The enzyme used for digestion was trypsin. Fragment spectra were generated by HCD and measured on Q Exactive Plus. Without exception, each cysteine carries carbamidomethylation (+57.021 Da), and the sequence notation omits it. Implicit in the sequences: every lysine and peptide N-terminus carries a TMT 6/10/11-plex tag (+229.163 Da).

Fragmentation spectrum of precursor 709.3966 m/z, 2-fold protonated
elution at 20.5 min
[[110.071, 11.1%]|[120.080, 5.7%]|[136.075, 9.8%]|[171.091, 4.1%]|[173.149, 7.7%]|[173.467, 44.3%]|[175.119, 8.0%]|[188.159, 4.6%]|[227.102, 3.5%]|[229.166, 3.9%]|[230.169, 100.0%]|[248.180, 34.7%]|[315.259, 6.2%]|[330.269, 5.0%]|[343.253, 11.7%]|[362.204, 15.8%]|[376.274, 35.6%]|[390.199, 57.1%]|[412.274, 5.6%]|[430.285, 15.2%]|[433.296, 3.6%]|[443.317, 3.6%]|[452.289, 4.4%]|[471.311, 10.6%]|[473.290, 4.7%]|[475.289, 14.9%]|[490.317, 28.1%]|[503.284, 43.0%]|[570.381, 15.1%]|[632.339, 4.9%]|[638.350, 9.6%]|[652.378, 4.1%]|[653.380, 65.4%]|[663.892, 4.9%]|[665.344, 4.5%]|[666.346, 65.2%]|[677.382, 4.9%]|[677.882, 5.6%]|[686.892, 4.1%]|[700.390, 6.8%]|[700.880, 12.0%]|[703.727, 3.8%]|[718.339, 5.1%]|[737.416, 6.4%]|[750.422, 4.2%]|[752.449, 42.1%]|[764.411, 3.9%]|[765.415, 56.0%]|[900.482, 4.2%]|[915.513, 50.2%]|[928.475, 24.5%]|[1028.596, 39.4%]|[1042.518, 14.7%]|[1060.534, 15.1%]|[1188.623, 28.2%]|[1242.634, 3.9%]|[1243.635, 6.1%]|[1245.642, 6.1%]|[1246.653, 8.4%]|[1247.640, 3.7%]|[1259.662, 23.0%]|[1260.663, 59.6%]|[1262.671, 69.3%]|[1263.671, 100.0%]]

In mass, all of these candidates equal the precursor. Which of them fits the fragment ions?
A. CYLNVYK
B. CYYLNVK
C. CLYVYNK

Candidate C: CLYVYNK.

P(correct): 0.99
Ion assignments: {"cleaved tag": 230.17, "y3": 653.38, "b3": 666.35, "b1": 390.20, "b4": 765.42, "y5": 915.51, "b2": 503.28, "y4": 752.45, "y6": 1028.60, "y1": 376.27, "y2": 490.32, "b5": 928.48, "a1": 362.20, "a2": 475.29, "b6": 1042.52, "precursor-17^2+": 700.88, "immonium Y": 136.08, "a3": 638.35, "precursor-18^2+": 700.39, "a4": 737.42, "y2-17": 473.29, "a5": 900.48}